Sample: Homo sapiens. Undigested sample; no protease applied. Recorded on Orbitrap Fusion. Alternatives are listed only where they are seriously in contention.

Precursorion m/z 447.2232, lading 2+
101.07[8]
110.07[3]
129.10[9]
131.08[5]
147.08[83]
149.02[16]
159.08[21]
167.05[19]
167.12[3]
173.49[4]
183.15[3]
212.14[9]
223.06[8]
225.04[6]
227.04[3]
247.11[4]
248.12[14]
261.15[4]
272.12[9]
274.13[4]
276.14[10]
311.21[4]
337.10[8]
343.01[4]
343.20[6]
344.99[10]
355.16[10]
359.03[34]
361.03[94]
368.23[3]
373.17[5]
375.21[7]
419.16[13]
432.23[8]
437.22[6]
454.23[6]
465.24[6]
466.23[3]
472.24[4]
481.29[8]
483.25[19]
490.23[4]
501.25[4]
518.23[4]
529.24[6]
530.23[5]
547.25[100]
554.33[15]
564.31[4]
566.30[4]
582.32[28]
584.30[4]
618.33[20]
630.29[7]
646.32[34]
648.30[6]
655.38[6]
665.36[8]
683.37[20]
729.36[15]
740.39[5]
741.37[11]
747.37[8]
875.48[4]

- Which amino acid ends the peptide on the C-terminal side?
  Alanine (A).

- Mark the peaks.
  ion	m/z
y2	147.08
y3	248.12
b2	276.14
b3	375.21
b4	432.23
b5	547.25
b5++	274.13
b6	646.32
b7	747.37
b2-CH4SO	212.14
b3-CH4SO	311.21
b4-CH4SO	368.23
b5-CH4SO	483.25
b5-H2O	529.24
b5-NH3	530.23
b6-CH4SO	582.32
b7-CH4SO	683.37
b7-H2O	729.36
b8-CH4SO	740.39
a6	618.33
VGD internal	272.12
GDVT internal	373.17
M(+15.99)VGD internal	419.16

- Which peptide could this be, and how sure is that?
  KM(+15.99)VGDVTGA
P(correct): 99%

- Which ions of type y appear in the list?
  y2 and y3.

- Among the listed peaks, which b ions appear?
  b2, b3, b4, b5, b6 and b7.

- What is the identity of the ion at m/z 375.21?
  The peak at m/z 375.21 belongs to b3, i.e. the first 3 residues (KMV), charge 1+.